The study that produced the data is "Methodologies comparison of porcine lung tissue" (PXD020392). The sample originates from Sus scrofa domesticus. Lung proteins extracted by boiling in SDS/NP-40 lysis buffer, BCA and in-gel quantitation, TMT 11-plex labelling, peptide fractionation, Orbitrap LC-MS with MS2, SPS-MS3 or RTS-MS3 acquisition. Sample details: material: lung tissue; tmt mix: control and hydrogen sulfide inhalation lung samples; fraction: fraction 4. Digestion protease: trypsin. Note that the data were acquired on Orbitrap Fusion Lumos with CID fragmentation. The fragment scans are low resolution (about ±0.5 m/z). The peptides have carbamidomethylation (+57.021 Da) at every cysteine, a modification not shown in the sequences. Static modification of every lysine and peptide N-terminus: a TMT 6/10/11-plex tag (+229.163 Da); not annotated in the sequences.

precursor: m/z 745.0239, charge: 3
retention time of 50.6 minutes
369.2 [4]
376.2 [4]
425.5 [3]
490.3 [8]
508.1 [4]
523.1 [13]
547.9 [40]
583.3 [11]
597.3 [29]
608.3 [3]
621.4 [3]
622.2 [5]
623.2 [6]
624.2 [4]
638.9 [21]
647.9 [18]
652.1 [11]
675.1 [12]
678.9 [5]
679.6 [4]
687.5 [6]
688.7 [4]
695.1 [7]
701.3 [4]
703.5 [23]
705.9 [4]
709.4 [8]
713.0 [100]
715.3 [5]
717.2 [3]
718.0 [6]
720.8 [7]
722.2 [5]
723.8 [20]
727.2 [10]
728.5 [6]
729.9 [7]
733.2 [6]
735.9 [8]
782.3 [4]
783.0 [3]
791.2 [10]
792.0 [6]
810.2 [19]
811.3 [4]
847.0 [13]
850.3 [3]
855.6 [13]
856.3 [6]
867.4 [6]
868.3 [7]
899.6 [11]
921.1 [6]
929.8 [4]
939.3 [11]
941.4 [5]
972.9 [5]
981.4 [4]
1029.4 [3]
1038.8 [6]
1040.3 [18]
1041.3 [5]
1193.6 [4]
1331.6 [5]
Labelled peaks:
523.1	y4
652.1	y5 +E
810.2	y7 +AS
939.3	y8 +E
1040.3	y9 +T
608.3	b3 +LQH
369.2	b4^2 +E
850.3	b5 +L
490.3	b6^2 +E
547.9	b7^2 +D
1193.6	b8 +V
597.3	b8^2
647.9	b9^2 +T
791.2	b12^2 +EAS
855.6	b13^2 +E
899.6	b14^2 +S
972.9	b15^2 +M[+15.9949]
722.2	y6-NH3
638.9	b9-H2O^2
703.5	b10-H2O^2
847.0	b13-H2O^2
811.3	y7 isotope
1041.3	y9 isotope
Leading candidate: LQHELEDVTEASESM[+15.9949]NR (0.99)
Modified residues: oxidation on M15
Molecular formula: C88[13C]4H150N25[15N]O36S
Theoretical neutral mass: 2232.0531 Da
Error: -1.5 ppm
Bond coverage: 12 of 16
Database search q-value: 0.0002
Measured neutral mass: 2232.050 Da
Stretches of unproven order: L1-H3, A11-S12, N16-R17